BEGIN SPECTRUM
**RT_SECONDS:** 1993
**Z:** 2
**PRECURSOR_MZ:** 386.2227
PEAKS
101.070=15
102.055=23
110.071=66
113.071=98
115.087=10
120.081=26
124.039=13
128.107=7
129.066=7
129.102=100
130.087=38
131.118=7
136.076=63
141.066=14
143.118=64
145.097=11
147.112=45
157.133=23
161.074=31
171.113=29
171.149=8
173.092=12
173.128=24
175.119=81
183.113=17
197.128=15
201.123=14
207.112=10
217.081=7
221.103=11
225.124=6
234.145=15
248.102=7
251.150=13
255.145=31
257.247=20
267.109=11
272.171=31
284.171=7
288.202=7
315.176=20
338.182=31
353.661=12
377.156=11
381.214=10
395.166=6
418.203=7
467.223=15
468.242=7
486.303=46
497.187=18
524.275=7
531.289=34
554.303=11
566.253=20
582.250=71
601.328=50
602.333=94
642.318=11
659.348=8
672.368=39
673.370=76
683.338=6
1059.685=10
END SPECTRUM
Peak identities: 175.119 (y(1)), 272.171 (y(2)), 486.303 (y(4)), 601.328 (y(5)), 672.368 (y(6)), 171.113 (b(2)), 255.145 (y(2)-17), 143.118 (a(2))
Sequence: VADTIPR (very strong)
Modified residues: none
Molecular formula: C33H58N10O11
Monoisotopic mass: 770.4287 Da
Mass error: +2.8 ppm
Intensity explained: 22%
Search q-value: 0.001
Observed mass: 770.431 Da

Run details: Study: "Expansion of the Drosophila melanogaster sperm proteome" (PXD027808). Material from Drosophila melanogaster was analysed. The sample: strain: w1118; material: sperm from seminal vesicles; time: 7 days old; medium: cornmeal medium. Digestion protease: trypsin. Acquisition instrument: Q Exactive.